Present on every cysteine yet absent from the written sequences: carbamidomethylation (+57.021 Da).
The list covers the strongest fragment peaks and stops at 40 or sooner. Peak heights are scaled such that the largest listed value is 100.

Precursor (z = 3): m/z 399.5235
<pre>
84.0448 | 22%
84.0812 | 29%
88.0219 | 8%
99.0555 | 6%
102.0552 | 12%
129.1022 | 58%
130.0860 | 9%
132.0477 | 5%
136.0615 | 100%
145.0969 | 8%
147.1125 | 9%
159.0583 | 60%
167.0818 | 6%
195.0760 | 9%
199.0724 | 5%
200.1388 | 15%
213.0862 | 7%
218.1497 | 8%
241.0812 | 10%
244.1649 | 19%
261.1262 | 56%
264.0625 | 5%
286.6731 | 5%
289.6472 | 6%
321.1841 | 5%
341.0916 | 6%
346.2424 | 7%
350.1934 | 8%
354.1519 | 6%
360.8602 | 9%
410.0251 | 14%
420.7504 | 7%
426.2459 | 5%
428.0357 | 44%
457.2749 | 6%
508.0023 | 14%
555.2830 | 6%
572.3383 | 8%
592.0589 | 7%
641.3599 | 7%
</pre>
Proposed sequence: EEAKS(+79.97)PEKAK - 90%
Molecular formula: C47H82N13O21P
Backbone bonds with an ion: 4 of 9
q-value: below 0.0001
Fragment matches: 84.04 (Imm-E-H2O); 84.08 (Imm-K-NH3); 102.06 (a1); 129.10 (y1-H2O); 130.09 (y1-NH3); 147.11 (y1); 200.14 (y2-H2O); 218.15 (y2); 241.08 (b2-H2O); 286.67 (y5^2); 321.18 (y6-H3PO4^2); 346.24 (y3); 420.75 (y8-H3PO4^2); 457.27 (y4-H2O); 572.34 (y5); 641.36 (y6-H3PO4)

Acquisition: Species in the dataset: Macaca mulatta and Rattus norvegicus. Experimental condition: material: dorsolateral prefrontal cortex; time: 28.6 years of age; age group: aged; extract: heat-stable fraction, TiO2 phosphopeptide enrichment. Protein digestion was performed with trypsin. Spectra from Q Exactive.